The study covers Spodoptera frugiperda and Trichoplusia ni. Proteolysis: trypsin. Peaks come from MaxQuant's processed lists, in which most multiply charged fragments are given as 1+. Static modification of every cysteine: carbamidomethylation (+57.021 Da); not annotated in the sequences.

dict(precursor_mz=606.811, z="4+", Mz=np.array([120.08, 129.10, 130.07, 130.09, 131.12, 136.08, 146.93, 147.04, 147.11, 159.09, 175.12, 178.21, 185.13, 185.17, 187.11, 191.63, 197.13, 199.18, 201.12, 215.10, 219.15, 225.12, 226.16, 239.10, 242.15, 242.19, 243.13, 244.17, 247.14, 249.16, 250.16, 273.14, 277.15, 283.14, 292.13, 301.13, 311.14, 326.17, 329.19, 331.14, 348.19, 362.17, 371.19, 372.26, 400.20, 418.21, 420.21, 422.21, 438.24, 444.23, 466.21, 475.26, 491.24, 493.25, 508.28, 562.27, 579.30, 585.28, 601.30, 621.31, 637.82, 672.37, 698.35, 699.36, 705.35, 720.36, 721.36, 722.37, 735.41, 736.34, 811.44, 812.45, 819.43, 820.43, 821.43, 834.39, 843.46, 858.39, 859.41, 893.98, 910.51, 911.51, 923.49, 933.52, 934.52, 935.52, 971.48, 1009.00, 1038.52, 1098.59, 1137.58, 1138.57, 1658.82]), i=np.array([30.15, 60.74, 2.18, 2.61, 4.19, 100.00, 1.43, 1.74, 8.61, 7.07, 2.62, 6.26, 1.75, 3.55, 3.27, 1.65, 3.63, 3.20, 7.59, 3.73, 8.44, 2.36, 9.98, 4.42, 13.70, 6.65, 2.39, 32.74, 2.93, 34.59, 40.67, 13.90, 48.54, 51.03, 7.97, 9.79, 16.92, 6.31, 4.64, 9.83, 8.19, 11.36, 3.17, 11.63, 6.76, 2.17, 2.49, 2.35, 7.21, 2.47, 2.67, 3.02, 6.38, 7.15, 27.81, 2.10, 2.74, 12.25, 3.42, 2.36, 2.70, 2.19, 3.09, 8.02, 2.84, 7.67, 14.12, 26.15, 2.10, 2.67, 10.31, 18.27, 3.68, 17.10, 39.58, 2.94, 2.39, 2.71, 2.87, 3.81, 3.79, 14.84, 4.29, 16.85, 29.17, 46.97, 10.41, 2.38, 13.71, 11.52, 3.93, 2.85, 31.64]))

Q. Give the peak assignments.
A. y1 147.11 | y2 244.17 | y3 372.26 | y8 923.49 | y9 1038.52 | y10 1137.58 | y11++ 637.82 | y14 1658.82 | b2 311.14 | y1-H2O 129.10 | y1-NH3 130.09 | y2-H2O 226.16 | y7-NH3 819.43 | a2 283.14 | int FVD 362.17 | int FVDL 475.26 | int PTWHV 621.31 | int PTWHVD 736.34 | imm(F) 120.08 | imm(Y) 136.08 | imm(W) 159.09

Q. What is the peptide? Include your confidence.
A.
1. YFVDLKPTWHVDSTESFKPK 99%

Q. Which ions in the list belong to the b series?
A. b2.

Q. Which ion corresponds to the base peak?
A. At m/z 136.08 the ion is imm(Y), which denotes the immonium ion of tyrosine.